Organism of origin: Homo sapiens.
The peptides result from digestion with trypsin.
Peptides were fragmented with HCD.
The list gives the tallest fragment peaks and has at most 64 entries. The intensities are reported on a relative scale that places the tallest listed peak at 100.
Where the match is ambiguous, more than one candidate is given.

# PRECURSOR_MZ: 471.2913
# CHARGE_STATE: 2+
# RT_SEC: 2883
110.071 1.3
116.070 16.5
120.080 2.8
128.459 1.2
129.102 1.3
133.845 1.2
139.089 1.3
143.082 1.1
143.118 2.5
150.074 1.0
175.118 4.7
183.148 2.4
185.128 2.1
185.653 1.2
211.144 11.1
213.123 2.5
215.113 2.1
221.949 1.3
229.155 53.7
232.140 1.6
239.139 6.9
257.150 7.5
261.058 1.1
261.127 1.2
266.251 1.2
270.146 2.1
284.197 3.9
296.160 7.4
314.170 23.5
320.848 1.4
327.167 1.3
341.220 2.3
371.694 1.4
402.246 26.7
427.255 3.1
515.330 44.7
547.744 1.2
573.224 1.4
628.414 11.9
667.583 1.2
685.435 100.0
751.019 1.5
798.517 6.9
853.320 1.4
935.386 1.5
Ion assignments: y1+ +R at 175.118, y2+ +G at 232.140, y4+ +GL at 402.246, y5+ +L at 515.330, y6+ +I at 628.414, y7+ +G at 685.435, y8+ +L at 798.517, b2+ +[+42.0106]-TL at 257.150, b3+ +G at 314.170, b4+ +I at 427.255, y2-NH3+ at 215.113, b2-H2O+ at 239.139, b3-H2O+ at 296.160, a1+ at 116.070, a2+ at 229.155, int(LGI) at 284.197, int(GILG) at 341.220
Best hit: [+42.0106]-TLGILGLGR (moderate); [+42.0106]-TLGIIGLGR (very low)
I/L variants: identical fragment masses.
Measured neutral mass: 940.568 Da